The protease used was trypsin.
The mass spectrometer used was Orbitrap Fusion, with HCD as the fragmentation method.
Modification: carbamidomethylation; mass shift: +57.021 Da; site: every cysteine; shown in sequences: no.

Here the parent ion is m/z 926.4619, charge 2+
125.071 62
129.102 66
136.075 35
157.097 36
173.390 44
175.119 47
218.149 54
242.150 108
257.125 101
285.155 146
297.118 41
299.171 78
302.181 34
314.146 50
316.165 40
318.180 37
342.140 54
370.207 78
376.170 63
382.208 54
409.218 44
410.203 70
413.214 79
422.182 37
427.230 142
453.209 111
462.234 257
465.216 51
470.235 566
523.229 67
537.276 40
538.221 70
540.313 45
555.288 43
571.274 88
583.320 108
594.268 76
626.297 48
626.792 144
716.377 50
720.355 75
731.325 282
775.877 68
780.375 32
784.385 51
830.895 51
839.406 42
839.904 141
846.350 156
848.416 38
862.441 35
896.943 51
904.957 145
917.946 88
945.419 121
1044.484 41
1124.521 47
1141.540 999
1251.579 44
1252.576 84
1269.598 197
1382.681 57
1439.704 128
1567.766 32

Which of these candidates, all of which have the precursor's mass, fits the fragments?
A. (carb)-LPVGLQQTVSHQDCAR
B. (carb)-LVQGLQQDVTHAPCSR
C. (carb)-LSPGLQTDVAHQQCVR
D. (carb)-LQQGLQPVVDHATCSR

The answer is D, (carb)-LQQGLQPVVDHATCSR. Count the b and y ions that match: 4 for A, 5 for B, 4 for C and 23 for D.

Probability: 90%
Annotation:
a1 129.102
b1 157.097
y1 175.119
int(LQ) 242.150
int(QQ) 257.125
b2 285.155
int(QGL) 299.171
int(QQG) 314.146
b3 413.214
y3 422.182
int(QQGL) 427.230
b4-NH3 453.209
b4 470.235
y4 523.229
y10²⁺ 571.274
b5 583.320
y5 594.268
y11-H2O²⁺ 626.297
y11-NH3²⁺ 626.792
y13²⁺ 720.355
y6 731.325
y14-NH3²⁺ 775.877
y14²⁺ 784.385
b15-NH3²⁺ 830.895
b15²⁺ 839.406
y15-NH3²⁺ 839.904
y7 846.350
y15²⁺ 848.416
precursor-NH3²⁺ 917.946
y8 945.419
y9 1044.484
y10-NH3 1124.521
y10 1141.540
y11-H2O 1251.579
y11-NH3 1252.576
y11 1269.598
y12 1382.681
y13 1439.704
y14 1567.766